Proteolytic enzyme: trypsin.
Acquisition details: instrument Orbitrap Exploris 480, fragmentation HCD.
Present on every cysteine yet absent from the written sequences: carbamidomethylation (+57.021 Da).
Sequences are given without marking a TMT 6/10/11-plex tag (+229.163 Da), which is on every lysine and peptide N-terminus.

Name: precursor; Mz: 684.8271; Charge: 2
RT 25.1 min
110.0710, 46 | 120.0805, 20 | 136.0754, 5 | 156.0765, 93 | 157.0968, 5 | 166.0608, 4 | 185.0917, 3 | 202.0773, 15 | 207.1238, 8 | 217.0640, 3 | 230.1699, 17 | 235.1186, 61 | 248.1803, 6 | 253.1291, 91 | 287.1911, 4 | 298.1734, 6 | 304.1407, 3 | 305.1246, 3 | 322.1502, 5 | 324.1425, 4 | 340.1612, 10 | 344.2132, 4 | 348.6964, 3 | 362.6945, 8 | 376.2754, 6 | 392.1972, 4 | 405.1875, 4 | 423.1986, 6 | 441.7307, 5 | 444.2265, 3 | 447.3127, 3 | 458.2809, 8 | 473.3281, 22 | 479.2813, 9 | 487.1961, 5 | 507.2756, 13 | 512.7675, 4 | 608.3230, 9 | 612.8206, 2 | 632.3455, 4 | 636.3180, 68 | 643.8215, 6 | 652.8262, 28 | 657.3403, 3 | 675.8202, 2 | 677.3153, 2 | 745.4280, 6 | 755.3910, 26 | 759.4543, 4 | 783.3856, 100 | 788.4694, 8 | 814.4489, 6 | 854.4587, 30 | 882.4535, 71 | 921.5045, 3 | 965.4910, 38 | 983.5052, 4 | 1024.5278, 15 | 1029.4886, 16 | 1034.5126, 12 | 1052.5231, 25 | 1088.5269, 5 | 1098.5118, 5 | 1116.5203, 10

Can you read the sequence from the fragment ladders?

The precursor's neutral mass is 1367.640 Da, given m/z 684.8271 and charge 2+.

y series, read from the C-terminus, beginning at water plus a proton (19.018):
y1 156.0765: +137.0587 = H
y2 253.1291: +97.0526 = P
y3 340.1612: +87.0321 = S
y4 487.1961: +147.0349 = M(+15.99)
From the last y ion to the intact peptide (MH+): 881.45 = a stretch that the mass alone does not identify

Starting from a proton (1.007), the b series reads from the N-terminus:
b1 287.1911: +286.1838 = G with the terminal +229.16
b2 344.2132: +57.0221 = G
b3 507.2756: +163.0624 = Y
b4 636.3180: +129.0424 = E
b5 783.3856: +147.0676 = F
b6 882.4535: +99.0679 = V
b7 1029.4886: +147.0351 = M(+15.99)
b8 1116.5203: +87.0317 = S
Whole peptide (MH+, less water) minus the last b ion: 234.12 = a gap, perhaps A + Y, or F + S, or H + P

The spectrum is assigned to GGYEFVM[Oxidation]SPH, calculated mass 1367.638 Da.

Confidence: 0.99
Peaks accounted for: 783.3856 b5 | 156.0765 y1 | 253.1291 y2 | 882.4535 b6 | 636.3180 b4 | 235.1186 y2-H2O | 110.0710 Imm-H | 965.4910 b7-CH4SO | 854.4587 a6 | 652.8262 precursor-CH4SO++ | 755.3910 a5 | 1052.5231 b8-CH4SO | 120.0805 Imm-F | 230.1699 tag ion | 1029.4886 b7 | 507.2756 b3 | 1116.5203 b8 | 340.1612 y3 | 479.2813 a3 | 608.3230 a4 | 423.1986 y4-CH4SO | 487.1961 y4 | 157.0968 SP-CO internal | 1088.5269 a8 | 322.1502 y3-H2O | 1098.5118 b8-H2O | 136.0754 Imm-Y | 344.2132 b2 | 287.1911 b1 | 185.0917 SP internal | 675.8202 precursor-H2O++